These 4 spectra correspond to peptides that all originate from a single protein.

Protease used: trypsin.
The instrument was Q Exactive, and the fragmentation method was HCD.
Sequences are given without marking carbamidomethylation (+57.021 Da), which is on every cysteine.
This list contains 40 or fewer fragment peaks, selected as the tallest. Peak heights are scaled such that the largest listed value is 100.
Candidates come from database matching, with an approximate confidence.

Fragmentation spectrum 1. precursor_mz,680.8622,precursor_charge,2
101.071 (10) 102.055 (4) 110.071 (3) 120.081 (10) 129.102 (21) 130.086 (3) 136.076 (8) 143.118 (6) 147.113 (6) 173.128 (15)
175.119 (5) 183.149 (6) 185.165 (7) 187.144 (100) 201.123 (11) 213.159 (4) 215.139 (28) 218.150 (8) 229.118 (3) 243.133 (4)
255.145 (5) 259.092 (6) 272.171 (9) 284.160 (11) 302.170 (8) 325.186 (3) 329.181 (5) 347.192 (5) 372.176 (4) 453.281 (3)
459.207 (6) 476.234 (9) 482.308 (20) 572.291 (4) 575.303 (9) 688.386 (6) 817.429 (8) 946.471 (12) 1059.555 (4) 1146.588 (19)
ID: TLSLEEIVEEAK, probability 0.99
Peaks accounted for:
Imm-E 102.055
y1-H2O+ 129.102
y1-NH3+ 130.086
y1+ 147.113
int(IV-CO) 185.165
a2+ 187.144
y2-NH3+ 201.123
int(IV) 213.159
b2+ 215.139
y2+ 218.150
int(VE) 229.118
int(LE) 243.133
int(EE) 259.092
b3-H2O+ 284.160
b3+ 302.170
y3-H2O+ 329.181
y3+ 347.192
int(LEE) 372.176
y4-NH3+ 459.207
y4+ 476.234
y5+ 575.303
y6+ 688.386
y7+ 817.429
y8+ 946.471
y9+ 1059.555
y10+ 1146.588

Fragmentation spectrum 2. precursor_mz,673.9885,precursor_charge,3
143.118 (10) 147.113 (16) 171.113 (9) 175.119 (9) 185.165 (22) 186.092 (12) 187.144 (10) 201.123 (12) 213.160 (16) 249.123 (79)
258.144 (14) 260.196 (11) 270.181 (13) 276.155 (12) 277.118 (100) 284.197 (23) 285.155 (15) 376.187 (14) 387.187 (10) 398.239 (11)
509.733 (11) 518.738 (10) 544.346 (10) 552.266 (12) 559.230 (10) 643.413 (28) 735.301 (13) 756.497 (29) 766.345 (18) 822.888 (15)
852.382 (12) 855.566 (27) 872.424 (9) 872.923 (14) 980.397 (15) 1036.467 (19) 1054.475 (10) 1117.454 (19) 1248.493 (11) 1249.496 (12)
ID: FEVLGLLMHCMHFEEK, probability 0.99
Peaks accounted for:
int(LG-CO) 143.118
y1+ 147.113
int(LG) 171.113
int(VL-CO) 185.165
int(VL) 213.160
a2+ 249.123
y2-H2O+ 258.144
int(VLG) 270.181
y2+ 276.155
b2+ 277.118
int(LGL) 284.197
b3+ 376.187
y3-H2O+ 387.187
y4+ 552.266
y8++ 559.230
y12++ 766.345
y13++ 822.888
y14++ 872.424
y14++ 13C 872.923
y7+ 980.397
y8+ 1117.454
y9+ 1248.493
y9+ 13C 1249.496
Likely also present: ESGGHIGDVTTIVLVNAVLK (3+, m/z 674.71): y2+ 260.196, y5+ 544.346, y6+ 643.413, y7+ 756.497, b9+ 852.382, y8+ 855.566, b11+ 1054.475

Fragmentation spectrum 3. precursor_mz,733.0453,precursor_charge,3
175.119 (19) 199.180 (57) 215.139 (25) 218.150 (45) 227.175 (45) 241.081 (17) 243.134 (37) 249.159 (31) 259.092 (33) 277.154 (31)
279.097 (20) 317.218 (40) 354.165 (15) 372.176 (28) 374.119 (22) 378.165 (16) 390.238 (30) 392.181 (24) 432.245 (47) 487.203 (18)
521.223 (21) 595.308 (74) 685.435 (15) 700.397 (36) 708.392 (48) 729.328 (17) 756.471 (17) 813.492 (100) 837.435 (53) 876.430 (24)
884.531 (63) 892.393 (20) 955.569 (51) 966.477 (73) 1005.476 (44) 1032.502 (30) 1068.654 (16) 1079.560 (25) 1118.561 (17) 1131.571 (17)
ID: LLYLEDEELLEELYDVAK, probability 0.99
Peaks accounted for:
a2+ 199.180
int(LE-CO) 215.139
y2+ 218.150
b2+ 227.175
int(EE-H2O) 241.081
int(LE) 243.134
int(LY-CO) 249.159
int(EE) 259.092
int(LY) 277.154
int(YD) 279.097
y3+ 317.218
int(EEL-H2O) 354.165
int(EEL) 372.176
int(EDE) 374.119
int(YDV) 378.165
b3+ 390.238
int(LYD) 392.181
y4+ 432.245
int(LEDE) 487.203
int(YLED) 521.223
y5+ 595.308
y6+ 708.392
y7+ 837.435
b7+ 876.430
y8+ 966.477
b8+ 1005.476
y9+ 1079.560
b9+ 1118.561

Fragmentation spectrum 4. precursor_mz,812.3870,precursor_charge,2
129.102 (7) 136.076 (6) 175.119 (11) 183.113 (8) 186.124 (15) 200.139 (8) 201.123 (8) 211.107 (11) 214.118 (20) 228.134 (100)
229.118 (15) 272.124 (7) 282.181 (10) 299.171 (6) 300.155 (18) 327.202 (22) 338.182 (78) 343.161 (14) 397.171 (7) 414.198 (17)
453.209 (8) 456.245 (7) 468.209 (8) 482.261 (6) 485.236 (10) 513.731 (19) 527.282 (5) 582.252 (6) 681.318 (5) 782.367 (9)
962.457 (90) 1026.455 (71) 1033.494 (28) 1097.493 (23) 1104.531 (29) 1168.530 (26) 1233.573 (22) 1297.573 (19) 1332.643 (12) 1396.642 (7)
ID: INVEAAPM(+15.99)TVEDYR, probability 0.99
Peaks accounted for:
Imm-Y 136.076
y1+ 175.119
int(TV-H2O) 183.113
int(NV-CO) 186.124
a2+ 200.139
int(TV) 201.123
b2-NH3+ 211.107
int(NV) 214.118
b2+ 228.134
int(VE) 229.118
int(EAA) 272.124
int(VEA) 300.155
b3+ 327.202
y2+ 338.182
int(NVE) 343.161
int(NVEA) 414.198
y3+ 453.209
b4+ 456.245
y8++ 513.731
b5+ 527.282
y4+ 582.252
y5+ 681.318
y6+ 782.367
y8-CH4SO+ 962.457
y8+ 1026.455
y9-CH4SO+ 1033.494
y9+ 1097.493
y10-CH4SO+ 1104.531
y10+ 1168.530
y11-CH4SO+ 1233.573
y11+ 1297.573
y12-CH4SO+ 1332.643
y12+ 1396.642

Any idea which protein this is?
Biotin and thiamin synthesis associated (Cthe_0654, A3DD60, Acetivibrio thermocellus).

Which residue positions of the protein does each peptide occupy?
LLYLEDEELLEELYDVAK (49-66), TLSLEEIVEEAK (109-120), INVEAAPMTVEDYR (162-175), FEVLGLLMHCMHFEEK (240-255).

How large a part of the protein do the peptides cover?
Out of 458 residues, 60; that is 13%.